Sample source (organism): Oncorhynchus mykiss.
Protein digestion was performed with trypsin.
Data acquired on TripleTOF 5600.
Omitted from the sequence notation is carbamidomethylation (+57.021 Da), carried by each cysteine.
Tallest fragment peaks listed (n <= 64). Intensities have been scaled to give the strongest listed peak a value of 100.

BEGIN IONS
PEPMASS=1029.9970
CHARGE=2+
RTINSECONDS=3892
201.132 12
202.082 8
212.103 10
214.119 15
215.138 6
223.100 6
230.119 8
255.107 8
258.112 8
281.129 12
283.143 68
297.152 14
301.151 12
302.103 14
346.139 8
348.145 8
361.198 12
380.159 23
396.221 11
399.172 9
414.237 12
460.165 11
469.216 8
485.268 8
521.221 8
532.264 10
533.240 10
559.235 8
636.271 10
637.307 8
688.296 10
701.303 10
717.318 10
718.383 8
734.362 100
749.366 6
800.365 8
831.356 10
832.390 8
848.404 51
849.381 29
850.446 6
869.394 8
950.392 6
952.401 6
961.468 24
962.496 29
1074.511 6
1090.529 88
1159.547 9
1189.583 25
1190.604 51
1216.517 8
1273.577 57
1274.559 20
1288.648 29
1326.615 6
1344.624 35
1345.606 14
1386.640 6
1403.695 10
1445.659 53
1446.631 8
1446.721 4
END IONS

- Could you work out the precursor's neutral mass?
  First m/z − 1.00728, then × 2: 2057.979 Da.

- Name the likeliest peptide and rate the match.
  VNSIVTTAGGYFTSEEIDR (confidence 0.99)

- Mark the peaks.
  1159.547 = y9+ | 1273.577 = y11+ | 1344.624 = y12+ | 1445.659 = y13+ | 214.119 = b2+ | 301.151 = b3+ | 414.237 = b4+ | 1326.615 = y12-H2O+ | 283.143 = b3-H2O+ | 396.221 = b4-H2O+

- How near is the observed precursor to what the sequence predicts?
  Error -5.4 ppm vs. calculated m/z 1030.0026.